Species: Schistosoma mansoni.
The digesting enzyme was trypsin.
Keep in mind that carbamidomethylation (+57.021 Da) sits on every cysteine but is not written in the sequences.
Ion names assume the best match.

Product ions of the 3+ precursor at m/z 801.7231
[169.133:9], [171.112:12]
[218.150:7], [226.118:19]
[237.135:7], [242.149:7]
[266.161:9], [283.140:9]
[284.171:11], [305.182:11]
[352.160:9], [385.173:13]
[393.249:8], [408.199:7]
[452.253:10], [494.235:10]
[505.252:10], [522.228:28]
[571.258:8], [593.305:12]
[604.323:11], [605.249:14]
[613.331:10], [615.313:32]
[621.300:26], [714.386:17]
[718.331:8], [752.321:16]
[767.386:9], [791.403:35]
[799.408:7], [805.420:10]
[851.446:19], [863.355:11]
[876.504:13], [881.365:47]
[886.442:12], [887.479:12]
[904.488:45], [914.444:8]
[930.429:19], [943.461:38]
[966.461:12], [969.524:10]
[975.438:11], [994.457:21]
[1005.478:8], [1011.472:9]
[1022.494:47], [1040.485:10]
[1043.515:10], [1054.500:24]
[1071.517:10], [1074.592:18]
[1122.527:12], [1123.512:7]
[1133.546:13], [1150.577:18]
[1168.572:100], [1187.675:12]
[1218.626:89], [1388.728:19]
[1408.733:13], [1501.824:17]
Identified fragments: y2 +HK at 284.171, y5 +SEL at 613.331, y6 +W at 799.408, y7 +S at 886.442, y8 +G at 943.461, y9 +Q at 1071.517, y10 +P at 1168.572, b7 at 752.321, b8 +E at 881.365, b9 +L at 994.457, y2-H2O at 266.161, y9-NH3 at 1054.500, b8-H2O at 863.355, a9 at 966.461, int. PAG at 226.118, int. PQG at 283.140
Best match: FPAGTYDELQIPQGSWSELHK
Chance of being right: 99%
PTMs: none | Precursor error: -2.8 ppm | Backbone bonds with an ion: 10 of 20 | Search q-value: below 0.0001 | Protein match: Deltameth_res domain-containing protein (A0A5K4F7I8) | Position in protein: 30-50 | Organism: Schistosoma mansoni | Observed mass: 2402.147 Da
Looks chimeric with: LGLPTADHVLGLPVGNHVYFSAK (3+, m/z 802.44): b2 at 171.112, y2 at 218.150, y3 at 305.182, y5 at 615.313, y6 at 714.386, b8 at 805.420, b9 at 904.488, b11 at 1074.592, b12 at 1187.675, y11 at 1218.626, y13 at 1388.728